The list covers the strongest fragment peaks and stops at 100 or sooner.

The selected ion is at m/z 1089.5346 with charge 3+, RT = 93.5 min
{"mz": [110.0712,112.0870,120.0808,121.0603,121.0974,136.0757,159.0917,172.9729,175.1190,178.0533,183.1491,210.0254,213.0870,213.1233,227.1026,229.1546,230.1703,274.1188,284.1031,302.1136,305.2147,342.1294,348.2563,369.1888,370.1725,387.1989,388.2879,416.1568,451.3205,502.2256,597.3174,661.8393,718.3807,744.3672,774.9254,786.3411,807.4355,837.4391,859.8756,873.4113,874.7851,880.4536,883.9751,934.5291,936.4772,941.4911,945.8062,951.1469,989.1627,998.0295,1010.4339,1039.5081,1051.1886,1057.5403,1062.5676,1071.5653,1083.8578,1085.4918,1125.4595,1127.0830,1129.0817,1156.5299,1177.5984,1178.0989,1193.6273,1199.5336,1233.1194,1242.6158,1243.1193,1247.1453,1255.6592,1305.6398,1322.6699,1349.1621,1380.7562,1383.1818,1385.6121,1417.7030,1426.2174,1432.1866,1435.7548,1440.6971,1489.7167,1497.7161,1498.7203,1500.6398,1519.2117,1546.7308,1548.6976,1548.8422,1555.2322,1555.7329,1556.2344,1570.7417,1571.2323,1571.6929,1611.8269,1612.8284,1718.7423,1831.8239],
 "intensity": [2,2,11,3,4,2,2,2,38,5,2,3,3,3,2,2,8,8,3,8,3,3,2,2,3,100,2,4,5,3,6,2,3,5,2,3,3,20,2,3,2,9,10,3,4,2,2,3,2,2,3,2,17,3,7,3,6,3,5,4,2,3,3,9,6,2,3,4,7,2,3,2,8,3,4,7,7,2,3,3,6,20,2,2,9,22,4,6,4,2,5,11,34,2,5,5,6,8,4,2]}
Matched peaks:
175.1190  y1
387.1989  y3
502.2256  y4
934.5291  y5
1193.6273  y7
597.3174  y7++
1322.6699  y8
661.8393  y8++
1435.7548  y9
718.3807  y9++
1548.8422  y10
774.9254  y10++
883.9751  y12++
941.4911  y13++
998.0295  y14++
1071.5653  y15++
1129.0817  y16++
1255.6592  y18++
1426.2174  y21++
951.1469  y21+++
989.1627  y22+++
1051.1886  y23+++
302.1136  b2
416.1568  b3
1010.4339  b8
1125.4595  b9
1385.6121  b11
1500.6398  b12
786.3411  b13++
1718.7423  b14
859.8756  b14++
1831.8239  b15
1383.1818  b20++
1440.6971  b21++
1546.7308  b23++
369.1888  y3-H2O
370.1725  y3-NH3
1305.6398  y8-NH3
1247.1453  y18-NH3++
1417.7030  y21-NH3++
284.1031  b2-H2O
1432.1866  b21-NH3++
274.1188  a2
1083.8578  precursor-NH3+++
213.0870  internal PD
227.1026  internal EP
342.1294  internal PDE
744.3672  internal PRDFID
807.4355  internal MQK[TMTpro]D
112.0870  imm(R-NH3)
120.0808  imm(F)
159.0917  imm(W)
305.2147  tag ion
Interpretation: DWNPDEPRDFIDAFLIEMQK[TMTpro]DPDR
Certainty: 0.99
PTMs: a TMTpro tag on K20; Calculated monoisotopic mass: 3265.5675 Da; Backbone bonds with an ion: 18 of 23; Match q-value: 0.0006; Protein: Cytochrome P450 2J5 (Cyp2j5, O54749); Observed mass: 3265.582 Da

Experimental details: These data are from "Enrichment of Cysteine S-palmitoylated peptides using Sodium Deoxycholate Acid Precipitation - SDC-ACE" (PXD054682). The study covers Acyrthosiphon pisum and Mus musculus. The sample: material: tissue membrane protein fraction (pooled TMT mix of six tissues); tmt channels: kidney, heart, brain, liver, brown adipose tissue, white adipose tissue (2 replicates each), tissue mixture; extract: SDC-ACE enriched de-palmitoylated peptides; method: TMTpro labelling, high pH RP fractionation, Orbitrap Exploris 480, HCD; fraction: high pH fraction 04. Enzyme: trypsin. Peptides were fragmented with HCD.